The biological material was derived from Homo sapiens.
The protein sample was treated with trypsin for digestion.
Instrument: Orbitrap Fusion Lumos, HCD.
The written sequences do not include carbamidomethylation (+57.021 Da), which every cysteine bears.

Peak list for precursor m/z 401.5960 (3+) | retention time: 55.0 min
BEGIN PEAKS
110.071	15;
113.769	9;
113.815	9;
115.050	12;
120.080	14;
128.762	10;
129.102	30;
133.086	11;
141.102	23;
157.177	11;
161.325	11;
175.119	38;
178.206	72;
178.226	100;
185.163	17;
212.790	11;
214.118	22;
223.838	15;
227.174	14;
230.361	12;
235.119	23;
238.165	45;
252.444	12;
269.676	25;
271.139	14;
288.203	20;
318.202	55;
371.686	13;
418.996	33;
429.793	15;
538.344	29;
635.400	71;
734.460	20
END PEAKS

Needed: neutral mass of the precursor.
M = (m/z − 1.00728) × 3 = 1201.766 Da.

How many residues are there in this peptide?
9 residues in total.

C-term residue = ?
The residue is arginine (R).

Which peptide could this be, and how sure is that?
LK[GG]IVPHLLR
How sure: secure

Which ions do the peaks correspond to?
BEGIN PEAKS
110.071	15 immonium H;
113.769	9 ?;
113.815	9 ?;
115.050	12 ?;
120.080	14 ?;
128.762	10 ?;
129.102	30 ?;
133.086	11 ?;
141.102	23 ?;
157.177	11 ?;
161.325	11 ?;
175.119	38 y(1);
178.206	72 ?;
178.226	100 ?;
185.163	17 ?;
212.790	11 ?;
214.118	22 ?;
223.838	15 ?;
227.174	14 ?;
230.361	12 ?;
235.119	23 ?;
238.165	45 ?;
252.444	12 ?;
269.676	25 y(4)^2;
271.139	14 ?;
288.203	20 y(2);
318.202	55 y(5)^2;
371.686	13 ?;
418.996	33 ?;
429.793	15 ?;
538.344	29 y(4);
635.400	71 y(5);
734.460	20 y(6)
END PEAKS

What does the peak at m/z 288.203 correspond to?
The signal at m/z 288.203 corresponds to y(2), namely the last 2 residues (LR), charge 1+.

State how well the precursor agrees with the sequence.
Error in ppm: +0.2 (calculated m/z 401.5959).